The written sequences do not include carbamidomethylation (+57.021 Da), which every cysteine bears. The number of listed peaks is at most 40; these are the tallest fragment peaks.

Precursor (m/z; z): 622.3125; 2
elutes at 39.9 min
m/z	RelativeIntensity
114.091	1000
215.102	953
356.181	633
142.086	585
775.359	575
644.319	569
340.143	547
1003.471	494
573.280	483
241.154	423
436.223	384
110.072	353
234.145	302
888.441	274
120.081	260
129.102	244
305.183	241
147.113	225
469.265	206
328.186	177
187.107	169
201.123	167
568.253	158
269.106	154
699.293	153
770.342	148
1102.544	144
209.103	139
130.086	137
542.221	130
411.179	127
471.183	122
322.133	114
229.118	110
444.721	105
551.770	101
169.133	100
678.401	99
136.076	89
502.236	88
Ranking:
* (+42.01)-VVDLMAHMASK	0.99
PTMs: acetylation on the N-terminus; Theoretical neutral mass: 1242.6101 Da; Intensity explained: 89%; Cleavages seen: 10 of 10; From protein: Glyceraldehyde-3-phosphate dehydrogenase (GAPDH, P04406); Species: Homo sapiens; Neutral mass: 1242.610 Da; Order not fixed by the main ion series: none
What each peak is: 147.113 -> y(1) | 234.145 -> y(2) | 305.183 -> y(3) | 436.223 -> y(4) | 573.280 -> y(5) | 644.319 -> y(6) | 775.359 -> y(7) | 888.441 -> y(8) | 444.721 -> y(8)++ | 1003.471 -> y(9) | 502.236 -> y(9)++ | 1102.544 -> y(10) | 551.770 -> y(10)++ | 142.086 -> b(1) | 241.154 -> b(2) | 356.181 -> b(3) | 469.265 -> b(4) | 129.102 -> y(1)-H2O | 130.086 -> y(1)-NH3 | 114.091 -> a(1) | 328.186 -> a(3) | 187.107 -> internal-VD-CO | 201.123 -> internal-DL-CO | 209.103 -> internal-AH | 215.102 -> internal-VD | 229.118 -> internal-DL | 269.106 -> internal-HM | 340.143 -> internal-MAH | 411.179 -> internal-AHMA | 471.183 -> internal-MAHM | 110.072 -> H immonium

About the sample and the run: The sample was obtained from Homo sapiens. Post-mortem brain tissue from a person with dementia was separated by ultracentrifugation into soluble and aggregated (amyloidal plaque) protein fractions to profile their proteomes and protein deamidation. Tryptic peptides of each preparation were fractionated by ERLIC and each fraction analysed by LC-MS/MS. Sample conditions: run type: fraction series; material: post-mortem brain tissue; clinical group: dementia; fraction: ERLIC fraction 04. Protein cleavage by trypsin. Which fragmentation method? HCD.